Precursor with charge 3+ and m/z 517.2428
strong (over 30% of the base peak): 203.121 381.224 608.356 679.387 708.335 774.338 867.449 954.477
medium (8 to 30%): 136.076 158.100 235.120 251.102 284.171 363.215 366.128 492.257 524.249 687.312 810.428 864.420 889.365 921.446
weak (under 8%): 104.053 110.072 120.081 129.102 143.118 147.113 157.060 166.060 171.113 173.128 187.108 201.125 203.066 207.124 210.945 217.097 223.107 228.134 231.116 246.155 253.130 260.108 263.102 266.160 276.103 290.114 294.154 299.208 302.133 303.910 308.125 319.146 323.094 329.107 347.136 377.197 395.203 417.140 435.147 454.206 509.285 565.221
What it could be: {"MVSDYSGMAVQPHK": "99%"}
Monoisotopic mass: 1548.7065 Da | Share of listed intensity explained: 69% | Bond coverage: 10 of 13 | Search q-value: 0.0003 | Protein match: 2-isopropylmalate synthase (PPAR00522_LOCUS18002, A0A7S0VD69) | Residues: 336-349 | Neutral mass: 1548.707 Da
Assignments: Imm-M at 104.053, Imm-H at 110.072, y1-18 at 129.102, Imm-Y at 136.076, int(AV-28) at 143.118, y1 at 147.113, int(AV) at 171.113, int(VS) at 187.108, int(SD) at 203.066, a2 at 203.121, int(PH-28) at 207.124, int(YS-28) at 223.107, int(VQ) at 228.134, b2 at 231.116, int(PH) at 235.120, int(YS) at 251.102, int(GMA) at 260.108, y2-18 at 266.160, int(SGM) at 276.103, y2 at 284.171, int(YSG-18) at 290.114, int(VSD) at 302.133, int(YSG) at 308.125, int(SGMA) at 347.136, y3-18 at 363.215, int(SDY) at 366.128, y3 at 381.224, y4-17 at 492.257, y4 at 509.285, y5 at 608.356, y6 at 679.387, y7 at 810.428, y8 at 867.449, y9 at 954.477

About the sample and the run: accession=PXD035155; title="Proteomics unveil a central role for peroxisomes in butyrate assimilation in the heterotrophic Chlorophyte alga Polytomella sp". The specimen is from Polytomella sp. SAG 198.80. The sample: strain: SAG 198.80; material: cells; medium: HBP medium with butyrate (1 gC/L); time: exponential growth phase. Proteolytic enzyme: trypsin. Acquisition instrument: Q Exactive HF.